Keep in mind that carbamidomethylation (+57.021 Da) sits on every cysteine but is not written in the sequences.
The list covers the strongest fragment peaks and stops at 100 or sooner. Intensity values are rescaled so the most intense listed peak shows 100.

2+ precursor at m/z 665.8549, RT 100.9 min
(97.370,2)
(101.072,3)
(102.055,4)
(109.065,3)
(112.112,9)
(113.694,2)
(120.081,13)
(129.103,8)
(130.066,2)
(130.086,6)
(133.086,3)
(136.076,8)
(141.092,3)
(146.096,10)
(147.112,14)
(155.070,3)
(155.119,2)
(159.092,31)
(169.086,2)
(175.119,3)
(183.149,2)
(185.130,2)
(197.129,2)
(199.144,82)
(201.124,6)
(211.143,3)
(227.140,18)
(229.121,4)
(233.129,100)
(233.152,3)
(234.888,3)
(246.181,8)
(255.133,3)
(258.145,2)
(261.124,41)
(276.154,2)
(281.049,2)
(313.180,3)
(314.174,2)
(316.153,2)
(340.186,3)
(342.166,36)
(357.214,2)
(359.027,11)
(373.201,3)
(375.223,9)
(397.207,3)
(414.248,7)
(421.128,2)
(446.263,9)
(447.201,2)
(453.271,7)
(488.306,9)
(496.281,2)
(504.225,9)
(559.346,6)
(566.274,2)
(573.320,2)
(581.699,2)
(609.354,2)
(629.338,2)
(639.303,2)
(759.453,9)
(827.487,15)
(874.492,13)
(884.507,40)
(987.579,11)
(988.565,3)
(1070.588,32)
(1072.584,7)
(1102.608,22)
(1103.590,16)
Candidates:
- [Delta:H(2)C(2)]-SFWGPLELVEK - favoured, 80%
- other - outside chance, 20%
Peaks accounted for: immonium E at 102.06, immonium F at 120.08, y1-H2O at 129.10, y1-NH3 at 130.09, y1 at 147.11, immonium W at 159.09, internal-PL-CO at 183.15, internal-PL at 211.14, a2 at 233.13, y2-H2O at 258.15, b2 at 261.12, y2 at 276.15, internal-PLE at 340.19, y3-H2O at 357.21, y3 at 375.22, internal-GPLE at 397.21, y7^2 at 414.25, b3 at 447.20, internal-PLEL at 453.27, y4 at 488.31, b4 at 504.23, y7 at 827.49, y8 at 884.51, y9 at 1070.59

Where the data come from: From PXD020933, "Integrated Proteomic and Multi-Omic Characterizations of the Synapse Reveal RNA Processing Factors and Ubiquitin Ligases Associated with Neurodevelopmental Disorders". The study covers Homo sapiens and Mus musculus. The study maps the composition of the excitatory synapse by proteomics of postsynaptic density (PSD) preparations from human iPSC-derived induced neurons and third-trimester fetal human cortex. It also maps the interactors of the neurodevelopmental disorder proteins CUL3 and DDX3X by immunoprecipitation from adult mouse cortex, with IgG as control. Protein digestion was performed with trypsin. Which instrument and fragmentation? Q Exactive and HCD.